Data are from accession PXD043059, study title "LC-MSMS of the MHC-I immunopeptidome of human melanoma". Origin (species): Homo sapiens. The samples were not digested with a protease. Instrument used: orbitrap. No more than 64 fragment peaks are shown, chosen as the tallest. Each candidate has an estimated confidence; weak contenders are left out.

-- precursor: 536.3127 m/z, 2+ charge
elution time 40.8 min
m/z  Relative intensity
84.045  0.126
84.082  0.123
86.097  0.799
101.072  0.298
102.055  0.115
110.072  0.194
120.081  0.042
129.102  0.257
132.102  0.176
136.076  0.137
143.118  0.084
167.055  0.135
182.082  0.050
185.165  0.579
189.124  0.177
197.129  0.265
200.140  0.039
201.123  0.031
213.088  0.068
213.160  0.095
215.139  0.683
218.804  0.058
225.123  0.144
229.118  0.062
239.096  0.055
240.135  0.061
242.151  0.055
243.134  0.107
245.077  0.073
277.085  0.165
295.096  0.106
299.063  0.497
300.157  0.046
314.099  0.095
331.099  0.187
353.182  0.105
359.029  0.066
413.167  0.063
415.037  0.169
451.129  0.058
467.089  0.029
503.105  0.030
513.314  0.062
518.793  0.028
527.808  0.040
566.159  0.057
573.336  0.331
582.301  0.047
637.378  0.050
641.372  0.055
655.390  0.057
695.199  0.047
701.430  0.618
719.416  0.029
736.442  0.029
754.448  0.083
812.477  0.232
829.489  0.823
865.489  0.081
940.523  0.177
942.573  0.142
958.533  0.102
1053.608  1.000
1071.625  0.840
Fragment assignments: {"132.102": "y(1) +L", "189.124": "y(2) +G", "573.336": "y(5) +RVE", "701.430": "y(6) +K", "829.489": "y(7) +Q", "942.573": "y(8) +L", "243.134": "b(2) +EL", "655.390": "b(5) +QKR", "940.523": "b(8) +VEG", "300.157": "y(3)-H2O", "225.123": "b(2)-H2O", "353.182": "b(3)-H2O", "637.378": "b(5)-H2O", "736.442": "b(6)-H2O", "865.489": "b(7)-H2O", "102.055": "a(1)", "215.139": "a(2)", "201.123": "int. VE-CO", "229.118": "int. VE", "242.151": "int. LQ", "513.314": "int. KRVE", "84.045": "E-H2O immonium", "84.082": "K-NH3 immonium", "86.097": "L/I immonium", "101.072": "Q immonium"}
Matches:
  ELQKRVEGL | 0.99
Theoretical neutral mass: 1070.6084 Da
Error: +2.3 ppm
Backbone bonds with an ion: 7 of 8
From protein: Phosphatidylinositol-3-phosphate phosphatase MTMR1 (MTMR1, Q13613)
Measured neutral mass: 1070.611 Da
Stretches of unproven order: V6-E7